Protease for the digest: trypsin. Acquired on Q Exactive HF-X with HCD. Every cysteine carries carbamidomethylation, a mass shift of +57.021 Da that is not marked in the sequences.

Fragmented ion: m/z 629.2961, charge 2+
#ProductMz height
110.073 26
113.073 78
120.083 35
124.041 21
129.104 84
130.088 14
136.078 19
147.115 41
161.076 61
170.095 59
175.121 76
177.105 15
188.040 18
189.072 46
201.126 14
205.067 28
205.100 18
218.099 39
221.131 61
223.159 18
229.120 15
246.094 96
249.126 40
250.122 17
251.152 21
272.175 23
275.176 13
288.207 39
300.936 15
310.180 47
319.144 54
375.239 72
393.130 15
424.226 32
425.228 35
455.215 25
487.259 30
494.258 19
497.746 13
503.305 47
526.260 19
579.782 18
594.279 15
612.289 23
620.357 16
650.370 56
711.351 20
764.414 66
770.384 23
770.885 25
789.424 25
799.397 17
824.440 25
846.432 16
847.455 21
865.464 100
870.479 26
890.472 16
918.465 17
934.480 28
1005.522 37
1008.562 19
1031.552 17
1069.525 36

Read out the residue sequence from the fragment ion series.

Since the precursor at m/z 629.2961 has charge 2+, its neutral mass is 1256.578 Da.

For the y series, read from the C-terminus and start from water plus a proton (19.018):
y1 175.121: +156.103 = R
y2 288.207: +113.086 = L/I
y3 375.239: +87.032 = S
y4 503.305: +128.066 = Q
y5 650.370: +147.065 = F
y6 764.414: +114.044 = N
y7 865.464: +101.050 = T
y9 1069.525: +204.061 = perhaps G + M(+15.99) (order unknown)
The whole peptide (MH+) lies 188.06 above the last y ion, matching perhaps G + M, or S + T (order unknown)

b ladder (N-terminus first), start = proton (1.007):
b2 189.072: +188.065 = perhaps G + M, or S + T (order unknown)
b3 246.094: +57.022 = G
b4 393.130: +147.036 = M(+15.99)

Sequence with mass gaps: <gap 188.065>GM(+15.99)TNFQSLR. L = Leu or Ile.

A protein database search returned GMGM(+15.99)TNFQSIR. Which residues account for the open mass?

GM weighs 188.062, for the gap of 188.065.
Total: 1256.564 Da calculated, 1256.578 Da from the precursor.

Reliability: very high
Peak labels:
m/z 120.083: immonium F
m/z 161.076: a(2)+
m/z 175.121: y(1)+
m/z 189.072: b(2)+
m/z 218.099: a(3)+
m/z 246.094: b(3)+
m/z 288.207: y(2)+
m/z 375.239: y(3)+
m/z 393.130: b(4)+
m/z 424.226: y(7)-H2O++
m/z 497.746: y(8)-H2O++
m/z 503.305: y(4)+
m/z 526.260: y(9)-H2O++
m/z 650.370: y(5)+
m/z 764.414: y(6)+
m/z 847.455: y(7)-H2O+
m/z 865.464: y(7)+
m/z 1005.522: y(9)-CH4SO+
m/z 1069.525: y(9)+
Apparently also in the isolation window: TFAIISHPDAGK/2 at m/z 628.84, with y(1)+ 147.115, b(2)+ 249.126, y(3)+ 275.176, y(5)+ 487.259, y(7)+ 711.351, y(8)+ 824.440, y(10)+ 1008.562